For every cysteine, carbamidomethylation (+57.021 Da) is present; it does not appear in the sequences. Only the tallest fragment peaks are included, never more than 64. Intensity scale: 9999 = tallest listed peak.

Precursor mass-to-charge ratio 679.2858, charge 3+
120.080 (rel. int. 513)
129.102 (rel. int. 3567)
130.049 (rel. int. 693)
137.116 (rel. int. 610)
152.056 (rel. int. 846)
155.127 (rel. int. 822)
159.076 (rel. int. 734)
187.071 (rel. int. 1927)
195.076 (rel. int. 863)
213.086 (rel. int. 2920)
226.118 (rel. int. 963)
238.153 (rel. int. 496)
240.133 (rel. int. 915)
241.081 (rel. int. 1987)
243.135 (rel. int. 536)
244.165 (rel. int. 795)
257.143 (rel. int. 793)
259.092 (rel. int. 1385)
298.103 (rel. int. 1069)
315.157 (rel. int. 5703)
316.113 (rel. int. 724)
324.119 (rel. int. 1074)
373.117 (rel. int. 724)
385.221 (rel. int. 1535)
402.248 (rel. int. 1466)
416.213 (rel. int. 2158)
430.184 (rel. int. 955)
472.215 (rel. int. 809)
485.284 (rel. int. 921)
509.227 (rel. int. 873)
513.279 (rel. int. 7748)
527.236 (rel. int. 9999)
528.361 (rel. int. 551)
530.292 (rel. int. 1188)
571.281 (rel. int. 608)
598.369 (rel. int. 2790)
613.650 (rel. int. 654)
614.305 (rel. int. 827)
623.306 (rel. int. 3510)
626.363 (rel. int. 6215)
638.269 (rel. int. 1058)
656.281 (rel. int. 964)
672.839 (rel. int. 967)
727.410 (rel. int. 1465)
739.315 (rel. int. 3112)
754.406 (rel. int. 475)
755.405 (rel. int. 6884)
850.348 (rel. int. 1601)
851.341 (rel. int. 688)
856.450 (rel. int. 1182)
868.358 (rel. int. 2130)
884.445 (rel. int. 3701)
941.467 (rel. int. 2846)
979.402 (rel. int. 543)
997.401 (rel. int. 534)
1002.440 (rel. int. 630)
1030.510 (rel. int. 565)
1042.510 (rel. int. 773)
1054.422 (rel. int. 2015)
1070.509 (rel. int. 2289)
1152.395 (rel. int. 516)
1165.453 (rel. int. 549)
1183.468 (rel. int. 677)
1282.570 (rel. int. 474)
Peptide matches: {"R[+10.0083]AFQLEEGEET[+79.9663]EPDCK[+8.0142]": "99%"}
Formula: C68[13C]12H125N16[15N]6O35PS; Theoretical neutral mass: 2034.8361 Da; Backbone bonds with an ion: 13 of 15; Protein's organism: Homo sapiens; Precursor neutral mass: 2034.836 Da; Order not shown by the fragments: R1-A2, E10-T11
Peak labels: imm. F = 120.08, y1-H2O = 137.12, y1 = 155.13, internal EG-CO = 159.08, internal EG = 187.07, internal PD = 213.09, b2 = 238.15, internal EE-H2O = 241.08, internal LE = 243.14, b4++ = 257.14, internal EE = 259.09, internal EEG-H2O = 298.10, y2 = 315.16, internal EEG = 316.11, internal PDC = 373.12, b3 = 385.22, y3 = 430.18, a4 = 485.28, y4-H2O = 509.23, b4 = 513.28, y4 = 527.24, a5 = 598.37, b5 = 626.36, y5-H2O = 638.27, y5 = 656.28, a6 = 727.41, y6-H3PO4 = 739.32, b6 = 755.41, a7 = 856.45, y7-H3PO4 = 868.36, b7 = 884.45, b8 = 941.47, y8-H3PO4 = 997.40, a9 = 1042.51, y9-H3PO4 = 1054.42, b9 = 1070.51, y9 = 1152.40, y10-H3PO4 = 1183.47

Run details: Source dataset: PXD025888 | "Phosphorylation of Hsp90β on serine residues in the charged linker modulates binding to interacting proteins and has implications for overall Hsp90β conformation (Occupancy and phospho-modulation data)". The sample originates from Homo sapiens. Measured on Orbitrap Fusion.